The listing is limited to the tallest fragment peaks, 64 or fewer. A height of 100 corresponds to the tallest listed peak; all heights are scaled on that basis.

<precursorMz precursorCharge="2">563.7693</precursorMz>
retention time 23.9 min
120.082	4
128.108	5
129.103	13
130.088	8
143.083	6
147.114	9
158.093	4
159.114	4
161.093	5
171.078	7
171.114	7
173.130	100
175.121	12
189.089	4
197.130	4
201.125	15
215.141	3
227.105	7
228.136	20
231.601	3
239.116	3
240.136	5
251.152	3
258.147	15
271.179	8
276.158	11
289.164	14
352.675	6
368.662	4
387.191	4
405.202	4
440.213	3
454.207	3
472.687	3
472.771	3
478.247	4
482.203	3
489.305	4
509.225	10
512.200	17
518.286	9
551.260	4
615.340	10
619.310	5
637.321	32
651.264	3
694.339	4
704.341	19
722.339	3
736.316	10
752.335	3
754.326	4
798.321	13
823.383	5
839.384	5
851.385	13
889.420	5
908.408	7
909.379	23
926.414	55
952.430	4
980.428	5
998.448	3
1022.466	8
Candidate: SISSDPLEEK and a sodium ion in place of a proton (+21.982 Da), position not fixed by the fragments, 0.90
Protein's organism: Homo sapiens
Neutral mass: 1125.524 Da
Fragment assignments:
129.103	y1-H2O
130.088	y1-NH3
147.114	y1
173.130	a2
201.125	b2
258.147	y2-H2O
276.158	y2
387.191	y3-H2O
405.202	y3
512.200	b5
518.286	y4
615.340	y5
722.339	b7
823.383	a8
839.384	y7
851.385	b8
908.408	y8-H2O
926.414	y8
952.430	a9
980.428	b9
1022.466	y9-NH3

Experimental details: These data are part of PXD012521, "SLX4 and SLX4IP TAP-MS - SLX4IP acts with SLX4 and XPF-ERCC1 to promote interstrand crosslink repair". Organism(s): Homo sapiens. Digestion was done with trypsin. Acquisition: HCD on Q Exactive.